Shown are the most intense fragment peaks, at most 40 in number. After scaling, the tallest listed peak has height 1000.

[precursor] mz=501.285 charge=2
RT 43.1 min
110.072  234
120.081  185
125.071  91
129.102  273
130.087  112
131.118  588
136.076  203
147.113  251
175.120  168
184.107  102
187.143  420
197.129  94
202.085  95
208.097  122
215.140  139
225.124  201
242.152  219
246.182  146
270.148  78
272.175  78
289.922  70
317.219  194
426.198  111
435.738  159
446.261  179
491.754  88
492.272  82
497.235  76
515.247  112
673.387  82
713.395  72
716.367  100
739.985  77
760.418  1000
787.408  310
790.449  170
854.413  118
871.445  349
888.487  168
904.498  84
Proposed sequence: LQSNIEAVK (confidence 0.99)
Modifications: none | Cleavages seen: 7 of 8 | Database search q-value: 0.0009 | Source protein: Myoferlin (Myof, Q69ZN7) | Protein positions: 654-662 | Stretches of unproven order: N4-I5
Peak identities: y1 at 147.113, y2 at 246.182, y3 at 317.219, y4 at 446.261, y6 at 673.387, y7 at 760.418, y8 at 888.487, b2 at 242.152, y1-H2O at 129.102, y1-NH3 at 130.087, y8-NH3 at 871.445, y8-H2O(2+) at 435.738, b2-NH3 at 225.124, b4-NH3 at 426.198, prec-H2O(2+) at 492.272

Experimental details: The analysed material came from Mus musculus. The peptides result from digestion with trypsin. Fragment spectra were generated by HCD and measured on Orbitrap Exploris 480.